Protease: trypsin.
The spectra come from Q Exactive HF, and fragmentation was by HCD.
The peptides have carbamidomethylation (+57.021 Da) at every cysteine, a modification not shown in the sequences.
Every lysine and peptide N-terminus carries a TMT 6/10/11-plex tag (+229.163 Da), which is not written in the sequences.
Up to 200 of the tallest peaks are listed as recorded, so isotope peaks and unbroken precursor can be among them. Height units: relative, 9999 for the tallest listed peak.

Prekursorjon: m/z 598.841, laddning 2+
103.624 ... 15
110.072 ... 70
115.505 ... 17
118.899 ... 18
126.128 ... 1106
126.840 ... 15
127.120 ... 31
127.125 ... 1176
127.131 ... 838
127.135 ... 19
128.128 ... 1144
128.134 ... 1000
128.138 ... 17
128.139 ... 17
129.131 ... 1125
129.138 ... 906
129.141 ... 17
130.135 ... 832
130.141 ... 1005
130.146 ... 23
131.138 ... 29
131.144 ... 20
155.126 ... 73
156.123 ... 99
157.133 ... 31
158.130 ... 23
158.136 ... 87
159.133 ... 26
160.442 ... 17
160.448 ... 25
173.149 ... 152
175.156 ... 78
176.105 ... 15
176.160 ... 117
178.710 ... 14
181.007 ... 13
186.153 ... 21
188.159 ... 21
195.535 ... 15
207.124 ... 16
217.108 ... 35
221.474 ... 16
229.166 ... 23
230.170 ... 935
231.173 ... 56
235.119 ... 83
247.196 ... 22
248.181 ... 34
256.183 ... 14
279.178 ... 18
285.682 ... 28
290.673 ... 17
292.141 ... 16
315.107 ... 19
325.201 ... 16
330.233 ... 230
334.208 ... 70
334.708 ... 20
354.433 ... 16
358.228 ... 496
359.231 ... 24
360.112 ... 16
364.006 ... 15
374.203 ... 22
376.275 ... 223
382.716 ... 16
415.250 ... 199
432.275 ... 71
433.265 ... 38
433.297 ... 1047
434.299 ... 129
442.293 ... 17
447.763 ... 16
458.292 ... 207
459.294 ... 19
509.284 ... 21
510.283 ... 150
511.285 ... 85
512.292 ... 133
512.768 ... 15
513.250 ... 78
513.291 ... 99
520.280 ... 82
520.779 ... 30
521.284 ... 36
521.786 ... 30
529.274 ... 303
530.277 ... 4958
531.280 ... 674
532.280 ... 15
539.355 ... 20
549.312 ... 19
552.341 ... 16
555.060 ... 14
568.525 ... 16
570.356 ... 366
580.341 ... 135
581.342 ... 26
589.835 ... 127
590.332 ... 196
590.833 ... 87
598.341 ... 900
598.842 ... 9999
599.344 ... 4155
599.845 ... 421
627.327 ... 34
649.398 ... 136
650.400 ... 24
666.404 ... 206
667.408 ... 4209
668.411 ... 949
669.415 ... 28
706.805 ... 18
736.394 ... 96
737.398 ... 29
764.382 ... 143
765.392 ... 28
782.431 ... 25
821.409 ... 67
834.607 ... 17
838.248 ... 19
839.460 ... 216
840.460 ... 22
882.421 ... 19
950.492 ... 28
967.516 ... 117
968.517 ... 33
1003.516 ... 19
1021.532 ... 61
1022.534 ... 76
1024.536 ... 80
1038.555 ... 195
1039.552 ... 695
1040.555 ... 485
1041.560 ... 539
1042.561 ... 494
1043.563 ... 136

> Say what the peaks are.
376.275 is y1, 433.297 is y2, 570.356 is y3, 667.408 is y4, 334.208 is y4^2, 782.431 is y5, 839.460 is y6, 358.228 is b1, 415.250 is b2, 530.277 is b3, 627.327 is b4, 764.382 is b5, 821.409 is b6, 552.341 is y3-H2O, 649.398 is y4-H2O, 382.716 is y5-H2O^2, 513.250 is b3-NH3, 330.233 is a1, 736.394 is a5, 589.835 is prec-H2O^2, 590.332 is prec-NH3^2, 598.842 is prec^2, 207.124 is internal-PH-CO, 235.119 is internal-PH, 292.141 is internal-PHG, 110.072 is imm H, 230.170 is tag ion, 126.128 is reporter ion, 127.120 is reporter ion, 127.125 is reporter ion, 127.131 is reporter ion, 127.135 is reporter ion, 128.128 is reporter ion, 128.134 is reporter ion, 128.138 is reporter ion, 128.139 is reporter ion, 129.131 is reporter ion, 129.138 is reporter ion, 129.141 is reporter ion, 130.135 is reporter ion, 130.141 is reporter ion, 130.146 is reporter ion, 131.138 is reporter ion, 131.144 is reporter ion, 231.173 is tag ion+i, 334.708 is y4^2+i, 359.231 is b1+i, 434.299 is y2+i, 531.280 is b3+i, 532.280 is b3+2i, 590.833 is prec-NH3^2+i, 599.344 is prec^2+i, 599.845 is prec^2+2i, 650.400 is y4-H2O+i, 668.411 is y4+i, 669.415 is y4+2i, 737.398 is a5+i, 765.392 is b5+i, 840.460 is y6+i

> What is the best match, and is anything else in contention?
QGDPHGK [98%]

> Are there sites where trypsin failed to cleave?
It has none.

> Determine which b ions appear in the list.
b1, b2, b3, b4, b5 and b6.

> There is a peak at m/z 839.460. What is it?
At m/z 839.460: y6, corresponding to the last 6 residues (GDPHGK), charge 1+.

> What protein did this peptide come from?
Hemocyanin subunit 6 (K4EJG5), residues 389 to 395.